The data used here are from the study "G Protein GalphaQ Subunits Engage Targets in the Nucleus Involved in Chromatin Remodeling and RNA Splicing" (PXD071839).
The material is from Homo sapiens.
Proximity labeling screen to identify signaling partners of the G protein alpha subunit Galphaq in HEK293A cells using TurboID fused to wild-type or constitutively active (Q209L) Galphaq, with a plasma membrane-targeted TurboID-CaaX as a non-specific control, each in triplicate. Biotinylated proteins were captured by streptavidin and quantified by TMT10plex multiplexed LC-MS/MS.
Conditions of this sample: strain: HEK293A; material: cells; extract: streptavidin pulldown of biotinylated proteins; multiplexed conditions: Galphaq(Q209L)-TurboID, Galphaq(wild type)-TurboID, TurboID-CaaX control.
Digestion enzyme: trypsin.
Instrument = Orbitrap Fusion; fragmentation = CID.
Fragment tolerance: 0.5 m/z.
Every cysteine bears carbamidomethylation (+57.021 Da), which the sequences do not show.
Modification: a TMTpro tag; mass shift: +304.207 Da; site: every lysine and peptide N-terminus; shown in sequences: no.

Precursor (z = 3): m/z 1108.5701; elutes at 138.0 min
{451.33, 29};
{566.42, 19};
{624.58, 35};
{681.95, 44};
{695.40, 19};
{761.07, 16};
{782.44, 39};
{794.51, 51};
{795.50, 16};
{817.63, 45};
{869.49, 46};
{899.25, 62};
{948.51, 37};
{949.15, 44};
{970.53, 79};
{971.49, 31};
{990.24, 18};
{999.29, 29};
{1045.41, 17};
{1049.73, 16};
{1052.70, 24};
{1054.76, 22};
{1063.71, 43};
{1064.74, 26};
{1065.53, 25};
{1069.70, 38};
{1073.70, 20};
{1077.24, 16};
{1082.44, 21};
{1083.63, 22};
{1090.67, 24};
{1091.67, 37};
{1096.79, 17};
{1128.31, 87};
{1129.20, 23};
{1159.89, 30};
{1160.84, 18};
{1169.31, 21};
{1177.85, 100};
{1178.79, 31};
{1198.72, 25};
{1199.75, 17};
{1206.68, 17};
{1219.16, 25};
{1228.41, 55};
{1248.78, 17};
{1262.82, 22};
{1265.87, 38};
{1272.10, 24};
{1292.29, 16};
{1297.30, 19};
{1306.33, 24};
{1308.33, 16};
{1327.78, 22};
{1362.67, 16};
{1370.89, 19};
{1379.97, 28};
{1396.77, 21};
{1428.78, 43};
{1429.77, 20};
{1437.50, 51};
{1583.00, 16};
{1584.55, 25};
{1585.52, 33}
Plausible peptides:
#1 AFRDPLQDDTGLYVTEEVTSSEDK	99%
PTMs: only the fixed ones
Monoisotopic mass: 3322.6702 Da
Explained intensity: 69%
Backbone bonds with an ion: 17 of 23
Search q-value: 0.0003
Source protein: 1-phosphatidylinositol 3-phosphate 5-kinase (PIKFYVE, Q9Y2I7)
Precursor neutral mass: 3322.688 Da
Order not shown by the fragments: A1-D4, P5-Q7, T10-G11
Ion assignments: 451.33 = y1, 566.42 = y2, 695.40 = y3, 782.44 = y4, 869.49 = y5, 970.53 = y6, 1069.70 = y7, 1198.72 = y8, 1327.78 = y9, 1428.78 = y10, 1096.79 = y17^2+, 1265.87 = y20^2+, 794.51 = b4, 624.58 = b8^2+, 1362.67 = b9, 681.95 = b9^2+, 761.07 = b11^2+, 817.63 = b12^2+, 899.25 = b13^2+, 948.51 = b14^2+, 999.29 = b15^2+, 1063.71 = b16^2+, 1128.31 = b17^2+, 1177.85 = b18^2+, 1228.41 = b19^2+, 1272.10 = b20^2+, 1379.97 = b22^2+, 1437.50 = b23^2+, 990.24 = b15-H2O^2+, 1054.76 = b16-H2O^2+, 1219.16 = b19-H2O^2+, 1262.82 = b20-H2O^2+, 1306.33 = b21-H2O^2+, 1370.89 = b22-H2O^2+, 795.50 = b4 iso1, 971.49 = y6 iso1, 1199.75 = y8 iso1, 1429.77 = y10 iso1